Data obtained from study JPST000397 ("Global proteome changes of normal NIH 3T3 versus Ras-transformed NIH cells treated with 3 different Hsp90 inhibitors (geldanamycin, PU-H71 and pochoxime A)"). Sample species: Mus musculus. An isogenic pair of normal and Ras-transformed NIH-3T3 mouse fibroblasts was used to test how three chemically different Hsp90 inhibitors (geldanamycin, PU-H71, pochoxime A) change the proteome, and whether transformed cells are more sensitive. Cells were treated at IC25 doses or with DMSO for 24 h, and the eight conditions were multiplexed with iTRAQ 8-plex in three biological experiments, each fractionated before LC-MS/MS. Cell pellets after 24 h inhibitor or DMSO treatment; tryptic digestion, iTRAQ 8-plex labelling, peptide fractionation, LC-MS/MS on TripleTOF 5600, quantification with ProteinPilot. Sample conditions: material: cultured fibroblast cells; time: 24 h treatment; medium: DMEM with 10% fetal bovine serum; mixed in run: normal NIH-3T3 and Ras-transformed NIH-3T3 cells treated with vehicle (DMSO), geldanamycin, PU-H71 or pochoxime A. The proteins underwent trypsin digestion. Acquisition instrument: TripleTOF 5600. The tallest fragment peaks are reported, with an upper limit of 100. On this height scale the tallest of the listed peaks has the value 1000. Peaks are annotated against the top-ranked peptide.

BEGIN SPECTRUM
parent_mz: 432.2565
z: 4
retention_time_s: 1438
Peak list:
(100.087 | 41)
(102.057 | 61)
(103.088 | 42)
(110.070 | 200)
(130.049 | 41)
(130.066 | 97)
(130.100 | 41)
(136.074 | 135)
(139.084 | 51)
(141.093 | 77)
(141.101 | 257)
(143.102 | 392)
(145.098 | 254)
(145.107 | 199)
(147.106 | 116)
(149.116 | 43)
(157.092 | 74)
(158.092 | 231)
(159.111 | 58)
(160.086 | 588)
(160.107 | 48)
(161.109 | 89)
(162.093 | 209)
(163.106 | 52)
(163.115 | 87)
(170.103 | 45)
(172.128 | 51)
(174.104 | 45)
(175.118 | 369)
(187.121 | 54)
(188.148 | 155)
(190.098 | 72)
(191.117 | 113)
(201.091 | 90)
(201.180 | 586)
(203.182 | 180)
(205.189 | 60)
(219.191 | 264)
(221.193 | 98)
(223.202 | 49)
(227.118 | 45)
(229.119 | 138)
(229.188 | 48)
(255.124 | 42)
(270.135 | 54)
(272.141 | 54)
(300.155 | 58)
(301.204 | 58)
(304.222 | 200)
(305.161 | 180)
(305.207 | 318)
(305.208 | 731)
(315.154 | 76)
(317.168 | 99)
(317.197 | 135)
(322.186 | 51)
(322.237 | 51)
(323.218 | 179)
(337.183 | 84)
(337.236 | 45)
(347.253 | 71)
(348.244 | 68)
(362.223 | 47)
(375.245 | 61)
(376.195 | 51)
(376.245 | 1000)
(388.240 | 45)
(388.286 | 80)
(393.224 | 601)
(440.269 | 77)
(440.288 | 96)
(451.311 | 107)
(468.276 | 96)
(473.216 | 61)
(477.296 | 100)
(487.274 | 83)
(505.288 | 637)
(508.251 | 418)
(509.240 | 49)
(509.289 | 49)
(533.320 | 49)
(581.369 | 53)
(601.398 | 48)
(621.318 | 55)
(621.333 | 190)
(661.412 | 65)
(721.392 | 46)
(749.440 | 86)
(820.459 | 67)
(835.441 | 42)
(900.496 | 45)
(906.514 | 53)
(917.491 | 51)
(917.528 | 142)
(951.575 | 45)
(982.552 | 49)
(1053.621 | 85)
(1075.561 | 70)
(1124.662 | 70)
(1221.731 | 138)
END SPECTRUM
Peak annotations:
y1-NH3: 158.092
y1: 175.118
int IDA: 300.155
y2-NH3: 305.161
cleaved tag: 305.208
y2: 322.186
y3-NH3: 376.195
b1: 376.245
y3: 393.224
a2: 477.296
b2-H2O: 487.274
b2: 505.288
y4: 508.251
int PAK[+304.2054]: 601.398
y5: 621.333
int K[+304.2054]ID: 661.412
y6: 1053.621
y7: 1124.662
y8: 1221.731
Suggested sequence: [+304.2054]-AEPAK[+304.2054]IDAFR, probability 0.99
Modifications: an iTRAQ 8-plex tag on the N-terminus and an iTRAQ 8-plex tag on K5; Mass error: -3.8 ppm; Intensity explained: 38%; Backbone bonds with an ion: 9 of 9; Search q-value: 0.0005; From protein: Phosphoglycerate kinase 1 (Pgk1, P09411); Residues: 142-151; Precursor neutral mass: 1724.997 Da